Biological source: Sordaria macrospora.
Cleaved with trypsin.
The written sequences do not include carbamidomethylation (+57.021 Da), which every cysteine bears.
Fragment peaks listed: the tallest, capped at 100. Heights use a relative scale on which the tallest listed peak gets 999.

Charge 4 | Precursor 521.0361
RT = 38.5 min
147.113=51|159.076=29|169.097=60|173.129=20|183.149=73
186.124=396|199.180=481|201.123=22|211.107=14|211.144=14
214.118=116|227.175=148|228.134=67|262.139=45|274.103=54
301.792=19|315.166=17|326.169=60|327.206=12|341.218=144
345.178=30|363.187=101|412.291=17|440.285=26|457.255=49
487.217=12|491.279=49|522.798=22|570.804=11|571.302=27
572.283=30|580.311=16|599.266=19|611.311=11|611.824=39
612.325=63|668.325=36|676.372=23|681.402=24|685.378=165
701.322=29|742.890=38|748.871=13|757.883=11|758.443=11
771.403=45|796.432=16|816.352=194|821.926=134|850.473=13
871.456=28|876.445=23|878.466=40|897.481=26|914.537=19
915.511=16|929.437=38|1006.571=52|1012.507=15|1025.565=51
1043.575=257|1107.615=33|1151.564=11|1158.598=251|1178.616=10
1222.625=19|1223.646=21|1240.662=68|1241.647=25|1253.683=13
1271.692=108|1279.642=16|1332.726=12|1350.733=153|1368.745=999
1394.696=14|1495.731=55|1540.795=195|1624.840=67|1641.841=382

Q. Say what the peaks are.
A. y1 +K 147.113 | y2 +D 262.139 | y3 +T 363.187 | y4 +K 491.279 | y7 +GPI 758.443 | y8 +R 914.537 | y9 +E 1043.575 | y10 +D 1158.598 | y11 +I 1271.692 | y12 +P 1368.745 | y14 +GD 1540.795 | y15 +T 1641.841 | b2 +II 227.175 | b3 +N 341.218 | b4 +V 440.285 | y3-H2O 345.178 | y9-H2O 1025.565 | y10-H2O^2 570.804 | y11-H2O 1253.683 | y12-H2O 1350.733 | a2 199.180 | a4 412.291 | int(TG) 159.076 | int(VT-CO) 173.129 | int(PI-CO) 183.149 | int(NV-CO) 186.124 | int(VT) 201.123 | int(PI) 211.144 | int(NV) 214.118 | int(IN) 228.134 | int(TGD) 274.103 | int(NVT) 315.166 | int(DPI) 326.169 | int(PIDER) 611.311

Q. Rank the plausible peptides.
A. IINVTGDPIDERGPIKTDK
Match confidence: 0.99
Probable second peptide in the scan: IIDEFYSR, 2+, precursor 521.76. Ions: y4 572.283 | y5 701.322 | y6 816.352 | y7 929.437